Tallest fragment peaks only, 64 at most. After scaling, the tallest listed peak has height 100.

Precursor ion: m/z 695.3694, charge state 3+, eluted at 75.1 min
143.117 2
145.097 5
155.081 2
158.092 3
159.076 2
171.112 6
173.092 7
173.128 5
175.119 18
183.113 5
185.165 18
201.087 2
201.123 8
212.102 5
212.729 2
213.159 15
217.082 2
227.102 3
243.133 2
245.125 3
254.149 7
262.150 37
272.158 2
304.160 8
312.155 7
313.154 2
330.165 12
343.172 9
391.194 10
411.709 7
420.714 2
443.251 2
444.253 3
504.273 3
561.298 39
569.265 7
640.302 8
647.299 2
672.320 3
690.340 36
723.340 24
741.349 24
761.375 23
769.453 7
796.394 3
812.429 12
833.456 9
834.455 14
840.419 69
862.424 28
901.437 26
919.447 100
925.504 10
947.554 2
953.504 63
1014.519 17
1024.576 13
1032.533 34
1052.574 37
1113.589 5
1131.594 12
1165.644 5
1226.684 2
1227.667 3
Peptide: ARDPEATVLVLGTAEGLESR
Certainty: 99%
Mass error: -2.2 ppm; Explained intensity: 94%; Cleavages seen: 16 of 19; Neutral mass: 2083.086 Da
Peak annotations: 919.447: y9, 840.419: b8, 953.504: b9, 561.298: y5, 262.150: y2, 1052.574: b10, 690.340: y6, 1032.533: y10, 862.424: y8, 901.437: y9-H2O, 723.340: b7-H2O, 741.349: b7, 761.375: y7, 185.165: int VL-CO, 175.119: y1, 1014.519: y10-H2O, 213.159: int VL, 1024.576: a10, 1131.594: y11, 812.429: a8, 330.165: int LES, 925.504: a9, 391.194: y3, 343.172: b3, 201.123: int TV, 640.302: b6, 173.092: int AT, 411.709: b8-H2O^2+, 569.265: b5, 254.149: int ATV-H2O, 312.155: int LES-H2O, 171.112: int LG, 1165.644: b11, 212.102: b4-NH3^2+, 183.113: int TV-H2O, 173.128: int TV-CO, 145.097: int AT-CO, 1113.589: y11-H2O, 158.092: y1-NH3, 504.273: y4, 1227.667: y12-NH3, 227.102: int PE, 245.125: y2-NH3, 672.320: y6-H2O, 1226.684: y12-H2O, 143.117: int LG-CO, 420.714: b8^2+, 243.133: int LE, 201.087: int EA, 155.081: int AT-H2O, 217.082: int ES, 159.076: int GT, 272.158: int ATV

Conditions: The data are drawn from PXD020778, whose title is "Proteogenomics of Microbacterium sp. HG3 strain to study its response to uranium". Organism(s): Microbacterium sp. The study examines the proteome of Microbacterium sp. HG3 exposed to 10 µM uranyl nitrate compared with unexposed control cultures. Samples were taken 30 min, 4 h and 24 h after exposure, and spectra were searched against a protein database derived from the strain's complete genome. Sample details: strain: HG3. The digestion used trypsin. The instrument used was Q Exactive HF.